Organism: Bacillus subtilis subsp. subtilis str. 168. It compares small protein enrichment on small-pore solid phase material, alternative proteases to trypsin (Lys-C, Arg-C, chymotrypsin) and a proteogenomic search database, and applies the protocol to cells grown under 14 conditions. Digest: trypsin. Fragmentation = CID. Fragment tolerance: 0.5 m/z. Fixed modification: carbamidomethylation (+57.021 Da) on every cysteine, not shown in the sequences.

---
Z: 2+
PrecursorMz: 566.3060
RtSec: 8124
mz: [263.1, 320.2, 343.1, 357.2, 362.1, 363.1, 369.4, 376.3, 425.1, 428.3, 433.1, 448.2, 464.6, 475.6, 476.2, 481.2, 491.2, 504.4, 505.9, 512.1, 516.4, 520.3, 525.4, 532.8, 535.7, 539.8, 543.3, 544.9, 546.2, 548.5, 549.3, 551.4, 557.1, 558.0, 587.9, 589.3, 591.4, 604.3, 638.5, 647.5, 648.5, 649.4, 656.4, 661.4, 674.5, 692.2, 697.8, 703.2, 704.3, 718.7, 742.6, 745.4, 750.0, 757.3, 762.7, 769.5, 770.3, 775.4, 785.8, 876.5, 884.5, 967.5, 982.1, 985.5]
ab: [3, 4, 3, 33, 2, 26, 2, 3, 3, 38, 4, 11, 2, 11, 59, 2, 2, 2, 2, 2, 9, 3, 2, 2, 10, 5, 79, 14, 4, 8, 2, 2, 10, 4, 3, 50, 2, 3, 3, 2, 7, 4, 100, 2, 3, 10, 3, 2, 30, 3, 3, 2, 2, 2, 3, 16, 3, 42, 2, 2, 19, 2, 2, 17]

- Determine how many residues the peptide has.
  The peptide is 10 residues long.

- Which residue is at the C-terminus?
  Lysine (K)

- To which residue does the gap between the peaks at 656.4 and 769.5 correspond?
  The residue mass of leucine or isoleucine (L/I) is 113.1, which matches the gap of 113.1.

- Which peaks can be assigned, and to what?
  - 357.2: y3 +PIK
- 428.3: y4 +A
- 543.3: y5 +D
- 656.4: y6 +L
- 769.5: y7 +L
- 884.5: y8 +D
- 516.4: y9++ +F
- 363.1: b3 +[Carbamyl]-GFD
- 476.2: b4 +L
- 589.3: b5 +L
- 704.3: b6 +D
- 775.4: b7 +A
- 985.5: b9 +PI
- 525.4: y5-H2O
- 757.3: b7-H2O
- 967.5: b9-H2O
- 448.2: a4
- 557.1: p-H2O++
- 770.3: y7 iso1

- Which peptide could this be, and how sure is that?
  [Carbamyl]-GFDLLDAPIK [0.90]

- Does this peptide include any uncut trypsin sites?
  No.

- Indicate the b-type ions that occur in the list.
  b3, b4, b5, b6, b7 and b9.